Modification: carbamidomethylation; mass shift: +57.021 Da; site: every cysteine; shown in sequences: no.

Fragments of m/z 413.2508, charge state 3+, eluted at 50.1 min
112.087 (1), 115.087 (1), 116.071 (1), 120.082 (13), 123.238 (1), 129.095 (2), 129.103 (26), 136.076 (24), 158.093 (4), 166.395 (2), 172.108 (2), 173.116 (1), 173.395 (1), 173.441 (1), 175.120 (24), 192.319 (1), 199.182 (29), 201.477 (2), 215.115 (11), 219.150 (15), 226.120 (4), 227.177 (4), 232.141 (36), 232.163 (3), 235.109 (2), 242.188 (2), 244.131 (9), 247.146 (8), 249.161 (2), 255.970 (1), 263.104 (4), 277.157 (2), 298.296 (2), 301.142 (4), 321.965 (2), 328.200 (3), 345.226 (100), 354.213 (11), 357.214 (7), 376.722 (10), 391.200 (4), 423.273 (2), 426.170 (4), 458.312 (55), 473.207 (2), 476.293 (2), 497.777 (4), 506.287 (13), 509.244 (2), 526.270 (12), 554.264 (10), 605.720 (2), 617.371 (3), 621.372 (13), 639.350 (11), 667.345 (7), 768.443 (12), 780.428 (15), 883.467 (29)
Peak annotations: 112.087 [Imm-R-NH3], 120.082 [Imm-F], 136.076 [Imm-Y], 158.093 [y1-NH3+], 173.116 [y3++], 175.120 [y1+], 199.182 [a2+], 215.115 [y2-NH3+], 227.177 [b2+], 232.141 [y2+], 235.109 [int. DF-CO], 242.188 [int. IK], 244.131 [int. KD], 249.161 [int. YL-CO], 263.104 [int. DF], 277.157 [int. YL], 328.200 [y3-NH3+], 345.226 [y3+], 357.214 [int. IKD], 391.200 [int. KDF], 426.170 [int. DFY], 458.312 [y4+], 497.777 [y8-NH3++], 506.287 [y8++], 554.264 [int. KDFY], 617.371 [b5+], 621.372 [y5+], 768.443 [y6+], 780.428 [b6+], 883.467 [y7+]
Shortlist:
- IIKDFYLLGR (prob. 99%)
Explained intensity: 76%; Bond coverage: 8 of 9; Order not shown by the fragments: none

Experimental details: The sample originates from Homo sapiens. Digestion: trypsin. The peptide ions were fragmented by HCD.